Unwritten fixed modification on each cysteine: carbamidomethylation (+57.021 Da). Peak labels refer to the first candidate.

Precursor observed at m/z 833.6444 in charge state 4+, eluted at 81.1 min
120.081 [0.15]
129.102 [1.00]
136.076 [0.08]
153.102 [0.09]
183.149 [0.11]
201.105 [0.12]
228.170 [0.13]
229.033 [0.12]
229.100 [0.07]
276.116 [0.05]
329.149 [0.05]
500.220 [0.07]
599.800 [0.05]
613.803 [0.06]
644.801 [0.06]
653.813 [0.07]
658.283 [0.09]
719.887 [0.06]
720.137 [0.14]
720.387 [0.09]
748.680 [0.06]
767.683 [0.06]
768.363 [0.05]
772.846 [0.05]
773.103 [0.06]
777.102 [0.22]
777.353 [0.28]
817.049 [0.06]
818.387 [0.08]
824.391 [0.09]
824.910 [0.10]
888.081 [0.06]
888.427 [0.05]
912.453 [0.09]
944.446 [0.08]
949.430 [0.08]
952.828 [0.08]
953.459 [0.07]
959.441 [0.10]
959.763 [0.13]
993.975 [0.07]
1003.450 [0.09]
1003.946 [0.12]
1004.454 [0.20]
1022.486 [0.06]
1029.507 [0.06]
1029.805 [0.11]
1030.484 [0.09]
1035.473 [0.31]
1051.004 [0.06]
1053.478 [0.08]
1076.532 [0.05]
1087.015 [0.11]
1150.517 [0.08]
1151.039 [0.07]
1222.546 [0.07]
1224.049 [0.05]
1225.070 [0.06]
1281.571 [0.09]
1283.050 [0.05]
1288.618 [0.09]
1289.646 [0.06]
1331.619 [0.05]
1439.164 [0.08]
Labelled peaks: 120.081 (immonium F), 228.170 (b2+), 276.116 (y2+), 613.803 (b11++), 658.283 (internal PMNTVD), 824.391 (y13++), 949.430 (y8+), 959.441 (y24+++), 1003.946 (y16++), 1004.454 (y16++ M+1), 1035.473 (y26+++), 1053.478 (y17++), 1150.517 (y19++), 1224.049 (y20++), 1281.571 (y21++)
Top hit: KVPMNTVDFGHVTEEWRDLQSAEKEEQE 90%
Modifications: none | Chemical formula: C143H219N39O51S | Mass error: +0.7 ppm | Intensity explained: 25% | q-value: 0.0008 | From protein: Synaptotagmin-1 (SYT1, P21579) | Protein's organism: Homo sapiens | Neutral mass: 3330.548 Da | Stretches of unproven order: K1-V2, P3-M4, N5-V7, G10-H11, T13-E15, W16-Q20, S21-E26, Q27-E28

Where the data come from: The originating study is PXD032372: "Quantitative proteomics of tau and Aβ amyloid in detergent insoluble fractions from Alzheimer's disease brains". Sample species: Homo sapiens. Recorded for this sample: material: frontal cortex; clinical group: Alzheimer's disease. Enzyme: Lys-N. Fragmentation by HCD; spectra measured on Orbitrap Eclipse.